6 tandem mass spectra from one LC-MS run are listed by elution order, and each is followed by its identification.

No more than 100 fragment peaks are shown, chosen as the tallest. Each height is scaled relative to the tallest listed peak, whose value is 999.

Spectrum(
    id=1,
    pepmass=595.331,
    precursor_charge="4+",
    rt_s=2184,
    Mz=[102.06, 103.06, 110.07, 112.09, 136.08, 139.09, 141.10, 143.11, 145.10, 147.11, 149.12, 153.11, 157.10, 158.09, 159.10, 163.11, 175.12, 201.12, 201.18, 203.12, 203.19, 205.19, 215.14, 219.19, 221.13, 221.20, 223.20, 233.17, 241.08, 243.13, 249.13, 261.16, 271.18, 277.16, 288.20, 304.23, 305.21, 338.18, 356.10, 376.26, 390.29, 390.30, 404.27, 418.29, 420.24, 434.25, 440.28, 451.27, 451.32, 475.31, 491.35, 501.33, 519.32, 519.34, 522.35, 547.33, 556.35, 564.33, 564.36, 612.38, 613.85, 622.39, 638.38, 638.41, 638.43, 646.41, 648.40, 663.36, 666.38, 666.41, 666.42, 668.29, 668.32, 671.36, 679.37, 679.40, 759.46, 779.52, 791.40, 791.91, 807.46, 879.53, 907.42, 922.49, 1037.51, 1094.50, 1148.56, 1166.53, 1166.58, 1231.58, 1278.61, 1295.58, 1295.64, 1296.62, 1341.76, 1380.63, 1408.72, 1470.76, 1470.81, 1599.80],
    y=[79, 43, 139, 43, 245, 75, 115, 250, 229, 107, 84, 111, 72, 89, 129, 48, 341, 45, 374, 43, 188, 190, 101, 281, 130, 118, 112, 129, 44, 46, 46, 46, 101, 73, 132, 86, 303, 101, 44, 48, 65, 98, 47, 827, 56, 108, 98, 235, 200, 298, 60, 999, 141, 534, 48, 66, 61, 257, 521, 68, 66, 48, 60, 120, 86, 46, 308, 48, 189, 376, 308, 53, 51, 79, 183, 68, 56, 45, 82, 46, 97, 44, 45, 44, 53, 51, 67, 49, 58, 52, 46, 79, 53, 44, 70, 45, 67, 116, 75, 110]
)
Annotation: 175.12 y1 +R; 288.20 y2 +I; 451.27 y3 +Y; 564.36 y4 +L; 679.37 y5 +D; 556.35 y6^2 +K[iTRAQ8plex]; 613.85 y7^2 +D; 671.36 y8^2 +D; 1470.76 y9 +E; 1599.80 y10 +E; 418.29 b1 +[iTRAQ8plex]-L; 519.34 b2 +T; 666.41 b3 +F; 158.09 y1-NH3; 271.18 y2-NH3; 434.25 y3-NH3; 547.33 y4-NH3; 791.40 y10-H2O^2; 791.91 y10-NH3^2; 501.33 b2-H2O; 648.40 b3-H2O; 390.30 a1; 491.35 a2; 638.41 a3; 663.36 int(DDK[iTRAQ8plex]); 136.08 imm. Y; 305.21 intact tag
Top hit: [iTRAQ8plex]-LTFLEEDDK[iTRAQ8plex]DLYIR
Posterior probability: 99%
PTMs: an iTRAQ 8-plex tag on the N-terminus and an iTRAQ 8-plex tag on K9
Chemical formula: C94[13C]14H172N24[15N]2O33
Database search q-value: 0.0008
Species: Felis catus
Observed mass: 2377.295 Da

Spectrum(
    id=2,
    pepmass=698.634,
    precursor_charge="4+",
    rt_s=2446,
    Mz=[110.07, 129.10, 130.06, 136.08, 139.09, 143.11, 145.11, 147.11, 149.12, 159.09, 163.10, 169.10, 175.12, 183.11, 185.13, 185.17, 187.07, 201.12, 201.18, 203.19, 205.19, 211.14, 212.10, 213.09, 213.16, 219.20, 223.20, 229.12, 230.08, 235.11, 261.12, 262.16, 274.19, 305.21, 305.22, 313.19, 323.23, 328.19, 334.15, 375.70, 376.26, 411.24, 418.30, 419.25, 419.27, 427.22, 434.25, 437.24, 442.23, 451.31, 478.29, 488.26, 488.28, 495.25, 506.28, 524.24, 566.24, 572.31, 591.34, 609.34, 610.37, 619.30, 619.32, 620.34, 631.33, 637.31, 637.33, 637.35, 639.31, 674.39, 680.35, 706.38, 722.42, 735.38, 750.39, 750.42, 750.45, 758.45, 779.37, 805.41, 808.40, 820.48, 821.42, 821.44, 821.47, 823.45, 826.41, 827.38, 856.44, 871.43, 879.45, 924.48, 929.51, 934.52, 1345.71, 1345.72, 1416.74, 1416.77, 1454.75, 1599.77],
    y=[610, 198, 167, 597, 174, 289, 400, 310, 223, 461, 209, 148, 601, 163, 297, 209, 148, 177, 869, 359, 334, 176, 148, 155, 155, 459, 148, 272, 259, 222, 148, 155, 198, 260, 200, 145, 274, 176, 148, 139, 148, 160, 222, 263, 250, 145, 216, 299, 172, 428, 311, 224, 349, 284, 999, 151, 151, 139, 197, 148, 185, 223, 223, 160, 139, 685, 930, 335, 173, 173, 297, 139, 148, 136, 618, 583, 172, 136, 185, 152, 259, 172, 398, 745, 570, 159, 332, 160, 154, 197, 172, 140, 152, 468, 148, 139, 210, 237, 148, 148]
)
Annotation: 175.12 y1 +R; 274.19 y2 +V; 437.24 y3 +Y; 826.41 y6 +EPY; 1345.72 y8 +SK[iTRAQ8plex]; 1416.77 y9 +A; 929.51 y13^2; 419.25 b1 +[iTRAQ8plex]-N; 506.28 b2 +S; 637.33 b3 +M; 750.42 b4 +I; 821.44 b5 +A; 934.52 b6 +L; 680.35 y5-NH3; 808.40 y6-H2O; 488.28 b2-H2O; 619.32 b3-H2O; 478.29 a2; 609.34 a3; 328.19 int(LVD); 442.23 int(LVDN); 136.08 imm. Y
Top hit: [iTRAQ8plex]-NSMIALVDNLASK[iTRAQ8plex]EPYYVR
Posterior probability: 99%
PTMs: an iTRAQ 8-plex tag on the N-terminus and an iTRAQ 8-plex tag on K13
Chemical formula: C111[13C]14H203N31[15N]2O36S
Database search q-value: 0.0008
Species: Felis catus
Observed mass: 2790.507 Da

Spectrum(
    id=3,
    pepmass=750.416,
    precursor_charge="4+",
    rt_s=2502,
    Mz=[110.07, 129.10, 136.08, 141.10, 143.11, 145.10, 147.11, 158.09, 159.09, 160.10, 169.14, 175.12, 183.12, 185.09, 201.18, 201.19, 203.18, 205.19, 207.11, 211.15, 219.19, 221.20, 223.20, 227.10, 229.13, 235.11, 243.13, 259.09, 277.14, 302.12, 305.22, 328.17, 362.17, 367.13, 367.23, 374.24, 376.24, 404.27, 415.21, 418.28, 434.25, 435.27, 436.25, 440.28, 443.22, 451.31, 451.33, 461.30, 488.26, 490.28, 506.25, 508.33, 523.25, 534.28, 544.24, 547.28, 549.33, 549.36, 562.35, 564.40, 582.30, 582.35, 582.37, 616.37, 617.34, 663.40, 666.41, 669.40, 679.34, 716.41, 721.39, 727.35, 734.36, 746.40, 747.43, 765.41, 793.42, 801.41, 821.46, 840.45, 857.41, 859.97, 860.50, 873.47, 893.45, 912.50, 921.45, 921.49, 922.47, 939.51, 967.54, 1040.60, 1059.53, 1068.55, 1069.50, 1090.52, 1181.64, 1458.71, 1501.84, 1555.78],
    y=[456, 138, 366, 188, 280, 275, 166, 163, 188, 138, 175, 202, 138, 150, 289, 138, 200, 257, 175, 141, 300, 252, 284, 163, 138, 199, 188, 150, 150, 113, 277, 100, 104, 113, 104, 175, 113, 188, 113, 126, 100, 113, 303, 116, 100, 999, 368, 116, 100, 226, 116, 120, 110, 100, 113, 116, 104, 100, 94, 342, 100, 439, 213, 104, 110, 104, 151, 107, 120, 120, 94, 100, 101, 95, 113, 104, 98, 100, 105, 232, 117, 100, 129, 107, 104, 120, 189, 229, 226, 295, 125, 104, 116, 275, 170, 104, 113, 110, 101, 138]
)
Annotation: 451.31 y1 +K[iTRAQ8plex]; 564.40 y2 +L; 440.28 y5^2 +VSE; 859.97 y12^2; 436.25 b1 +[iTRAQ8plex]-M; 549.33 b2 +L; 921.45 b6; 1068.55 b7 +F; 746.40 y10-NH3^2
Top hit: [iTRAQ8plex]-MLGGEEFLVPLRDNMLVSELK[iTRAQ8plex]
Posterior probability: 90%
PTMs: an iTRAQ 8-plex tag on the N-terminus and an iTRAQ 8-plex tag on K21
Chemical formula: C120[13C]14H224N32[15N]2O38S2
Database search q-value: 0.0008
Species: Felis catus
Observed mass: 2997.635 Da

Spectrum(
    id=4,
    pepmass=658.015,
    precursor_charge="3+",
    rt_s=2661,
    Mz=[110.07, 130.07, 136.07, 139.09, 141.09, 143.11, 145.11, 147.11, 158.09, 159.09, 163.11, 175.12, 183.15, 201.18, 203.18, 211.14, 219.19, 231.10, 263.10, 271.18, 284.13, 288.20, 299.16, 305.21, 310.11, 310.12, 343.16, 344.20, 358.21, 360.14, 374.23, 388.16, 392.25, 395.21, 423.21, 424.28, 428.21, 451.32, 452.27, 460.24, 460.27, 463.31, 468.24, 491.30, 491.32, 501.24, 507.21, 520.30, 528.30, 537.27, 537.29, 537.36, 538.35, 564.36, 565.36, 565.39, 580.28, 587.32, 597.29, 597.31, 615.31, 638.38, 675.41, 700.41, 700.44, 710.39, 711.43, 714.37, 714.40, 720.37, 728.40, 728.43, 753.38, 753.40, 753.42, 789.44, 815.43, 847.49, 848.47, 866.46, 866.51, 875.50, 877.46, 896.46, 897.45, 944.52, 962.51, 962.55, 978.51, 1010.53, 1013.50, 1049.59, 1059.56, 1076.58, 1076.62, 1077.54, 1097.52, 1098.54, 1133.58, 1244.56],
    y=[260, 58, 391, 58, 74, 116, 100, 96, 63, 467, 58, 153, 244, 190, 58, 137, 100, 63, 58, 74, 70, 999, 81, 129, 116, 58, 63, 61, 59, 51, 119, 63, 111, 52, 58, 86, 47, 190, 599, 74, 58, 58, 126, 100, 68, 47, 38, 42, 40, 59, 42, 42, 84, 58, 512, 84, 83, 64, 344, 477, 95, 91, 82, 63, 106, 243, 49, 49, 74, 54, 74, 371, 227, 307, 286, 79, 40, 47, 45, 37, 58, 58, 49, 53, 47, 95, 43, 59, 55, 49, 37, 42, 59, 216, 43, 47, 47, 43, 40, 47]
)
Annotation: 175.12 y1 +R; 288.20 y2 +L; 597.31 y5 +HGD; 299.16 y5^2; 710.39 y6 +L; 896.46 y7 +W; 1010.53 y8 +N; 452.27 b1 +[iTRAQ8plex]-F; 565.36 b2 +L; 728.43 b3 +Y; 875.50 b4 +F; 962.51 b5 +S; 1076.58 b6 +N; 271.18 y2-NH3; 580.28 y5-NH3; 944.52 b5-H2O; 1059.56 b6-NH3; 700.44 a3; 310.11 int(HGD); 501.24 int(SNWL); 110.07 imm. H; 136.07 imm. Y; 159.09 imm. W
Top hit: [iTRAQ8plex]-FLYFSNWLHGDLR
Posterior probability: 99%
PTMs: an iTRAQ 8-plex tag on the N-terminus
Chemical formula: C88[13C]7H134N23[15N]O22
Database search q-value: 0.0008
Species: Felis catus
Observed mass: 1971.023 Da

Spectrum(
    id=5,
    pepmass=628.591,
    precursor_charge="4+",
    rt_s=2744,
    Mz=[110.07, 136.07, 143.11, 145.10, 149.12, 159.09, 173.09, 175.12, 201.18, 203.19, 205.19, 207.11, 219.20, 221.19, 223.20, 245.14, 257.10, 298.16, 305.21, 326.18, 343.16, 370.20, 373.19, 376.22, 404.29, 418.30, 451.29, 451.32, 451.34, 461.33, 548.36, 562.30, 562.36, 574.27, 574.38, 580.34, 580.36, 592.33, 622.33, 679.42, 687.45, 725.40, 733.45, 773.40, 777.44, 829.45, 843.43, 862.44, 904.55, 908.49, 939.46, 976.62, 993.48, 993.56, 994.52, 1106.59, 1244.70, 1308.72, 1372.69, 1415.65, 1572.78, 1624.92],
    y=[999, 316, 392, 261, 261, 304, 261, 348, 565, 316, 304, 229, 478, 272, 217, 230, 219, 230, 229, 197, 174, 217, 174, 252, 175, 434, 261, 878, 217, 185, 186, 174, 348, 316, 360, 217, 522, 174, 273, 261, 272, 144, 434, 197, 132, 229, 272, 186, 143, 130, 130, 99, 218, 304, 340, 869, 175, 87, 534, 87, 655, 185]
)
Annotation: 451.32 y1 +K[iTRAQ8plex]; 580.36 y2 +E; 679.42 y3 +V; 418.30 b1 +[iTRAQ8plex]-L; 733.45 b4 +SLD; 1106.59 b7 +EMI; 622.33 b8^2 +H; 1372.69 b9 +E; 1572.78 b11 +AE; 843.43 b12^2 +I; 562.36 y2-H2O; 110.07 imm. H; 305.21 intact tag
Top hit: [iTRAQ8plex]-LSLDEMIHEAEIFVEK[iTRAQ8plex]
Posterior probability: 99%
PTMs: an iTRAQ 8-plex tag on the N-terminus and an iTRAQ 8-plex tag on K16
Chemical formula: C99[13C]14H183N25[15N]2O34S
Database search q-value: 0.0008
Species: Felis catus
Observed mass: 2510.335 Da

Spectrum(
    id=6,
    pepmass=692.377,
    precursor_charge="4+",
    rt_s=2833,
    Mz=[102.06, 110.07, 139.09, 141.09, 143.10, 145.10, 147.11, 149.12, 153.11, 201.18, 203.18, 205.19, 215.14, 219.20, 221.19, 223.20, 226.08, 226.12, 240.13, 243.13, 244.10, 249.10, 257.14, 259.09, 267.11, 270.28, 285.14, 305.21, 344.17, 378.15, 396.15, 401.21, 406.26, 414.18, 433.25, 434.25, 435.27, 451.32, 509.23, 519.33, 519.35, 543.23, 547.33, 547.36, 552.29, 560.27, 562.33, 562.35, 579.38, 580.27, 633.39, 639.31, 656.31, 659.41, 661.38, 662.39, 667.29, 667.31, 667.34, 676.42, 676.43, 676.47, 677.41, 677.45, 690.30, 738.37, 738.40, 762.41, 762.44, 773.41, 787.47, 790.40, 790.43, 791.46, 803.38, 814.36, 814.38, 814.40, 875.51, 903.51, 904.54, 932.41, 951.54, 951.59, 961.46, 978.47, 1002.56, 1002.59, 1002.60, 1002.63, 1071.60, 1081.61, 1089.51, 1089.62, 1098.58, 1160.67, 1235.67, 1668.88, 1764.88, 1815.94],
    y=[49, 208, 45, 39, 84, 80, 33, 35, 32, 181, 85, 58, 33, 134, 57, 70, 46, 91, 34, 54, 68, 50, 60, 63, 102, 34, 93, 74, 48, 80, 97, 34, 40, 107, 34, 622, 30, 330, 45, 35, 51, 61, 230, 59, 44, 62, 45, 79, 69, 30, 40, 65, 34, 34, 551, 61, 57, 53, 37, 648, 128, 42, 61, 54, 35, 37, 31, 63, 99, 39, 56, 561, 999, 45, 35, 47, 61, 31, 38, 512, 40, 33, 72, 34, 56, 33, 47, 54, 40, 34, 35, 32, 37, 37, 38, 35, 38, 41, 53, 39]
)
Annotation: 451.32 y1 +K[iTRAQ8plex]; 579.38 y2 +Q; 676.43 y3 +P; 951.54 y5 +FQ; 1235.67 y7 +HF; 434.25 b1 +[iTRAQ8plex]-E; 547.33 b2 +L; 661.38 b3 +N; 790.43 b4 +E; 903.51 b5 +L; 1002.59 b6 +V; 1089.62 b7 +S; 1668.88 b12; 1815.94 b13 +F; 562.35 y2-NH3; 659.41 y3-NH3; 787.47 y4-NH3; 1081.61 y6-NH3; 738.37 y9-H2O^2; 773.41 b4-NH3; 1071.60 b7-H2O; 406.26 a1; 519.35 a2; 633.39 a3; 875.51 a5; 215.14 int(EL-CO); 243.13 int(EL); 249.10 int(EH-H2O); 259.09 int(EE); 267.11 int(EH); 396.15 int(EEH); 509.23 int(IEEH); 102.06 imm. E; 110.07 imm. H
Top hit: [iTRAQ8plex]-ELNELVSAIEEHFFQPQK[iTRAQ8plex]
Posterior probability: 99%
PTMs: an iTRAQ 8-plex tag on the N-terminus and an iTRAQ 8-plex tag on K18
Chemical formula: C112[13C]14H196N30[15N]2O37
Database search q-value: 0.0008
Species: Felis catus
Observed mass: 2765.479 Da

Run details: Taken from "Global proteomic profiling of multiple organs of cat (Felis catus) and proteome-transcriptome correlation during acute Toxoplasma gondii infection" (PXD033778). Origin (species): Felis catus. Sample conditions: time: 7 days post-infection. The protease here was trypsin. Instrument = TripleTOF 5600.